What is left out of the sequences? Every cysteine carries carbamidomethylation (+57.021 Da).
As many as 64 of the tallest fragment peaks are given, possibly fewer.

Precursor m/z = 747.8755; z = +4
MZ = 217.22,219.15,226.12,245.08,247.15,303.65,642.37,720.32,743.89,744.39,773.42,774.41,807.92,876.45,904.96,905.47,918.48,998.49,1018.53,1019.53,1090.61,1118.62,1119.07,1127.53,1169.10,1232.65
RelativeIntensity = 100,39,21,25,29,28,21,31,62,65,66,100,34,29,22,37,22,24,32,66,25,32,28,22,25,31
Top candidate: VFYDKVLEADGHQWISYVSYSGIRR (90%)
Molecular formula: C138H202N36O39
Theoretical neutral mass: 2987.4930 Da
Error: -6.7 ppm
Matched intensity: 37%
Neutral mass: 2987.473 Da
Identified fragments: 744.39: y12++ isotope | 743.89: y12++ | 219.15: a2+ | 905.47: y15++ isotope | 807.92: y13++ | 1232.65: y21++ | 876.45: y14++ | 247.15: b2+ | 1119.07: y19++ | 904.96: y15++

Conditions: Species sampled: Streptococcus mutans serotype C. The sample: material: cytoplasmic membrane; medium: Terleckyj defined medium; genotype: sfp deletion. The proteins underwent trypsin digestion. Source instrument: Q Exactive HF.